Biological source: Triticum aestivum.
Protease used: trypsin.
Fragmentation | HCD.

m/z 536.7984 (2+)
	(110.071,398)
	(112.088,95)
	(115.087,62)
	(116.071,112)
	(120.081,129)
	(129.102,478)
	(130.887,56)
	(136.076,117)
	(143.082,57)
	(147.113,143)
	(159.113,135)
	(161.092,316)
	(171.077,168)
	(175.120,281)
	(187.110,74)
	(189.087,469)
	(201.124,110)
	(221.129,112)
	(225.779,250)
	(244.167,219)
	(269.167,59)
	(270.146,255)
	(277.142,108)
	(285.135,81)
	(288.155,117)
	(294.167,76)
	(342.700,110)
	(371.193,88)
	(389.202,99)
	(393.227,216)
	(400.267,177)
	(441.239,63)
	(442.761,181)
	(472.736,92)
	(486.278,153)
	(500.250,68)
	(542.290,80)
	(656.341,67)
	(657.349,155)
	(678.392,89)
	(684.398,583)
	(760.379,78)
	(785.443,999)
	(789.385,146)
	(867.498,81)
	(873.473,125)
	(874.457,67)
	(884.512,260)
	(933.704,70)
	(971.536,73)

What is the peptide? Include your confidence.
1. TSVTFHRPK (confidence 0.99)

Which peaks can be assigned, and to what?
mz,ion
110.071,Imm-H
112.088,Imm-R-NH3
120.081,Imm-F
129.102,y1-H2O
147.113,y1
159.113,SV-CO internal
161.092,a2
171.077,b2-H2O
187.110,SV internal
189.087,b2
201.124,VT internal
244.167,y2
269.167,y4++
270.146,b3-H2O
285.135,FH internal
288.155,b3
294.167,HR internal
342.700,y5++
371.193,b4-H2O
389.202,b4
393.227,y6++
400.267,y3
441.239,FHR internal
442.761,y7++
486.278,y8++
684.398,y5
785.443,y6
867.498,y7-NH3
884.512,y7
971.536,y8

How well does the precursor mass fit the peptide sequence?
Against the calculated m/z of 536.7985, the error is -0.3 ppm.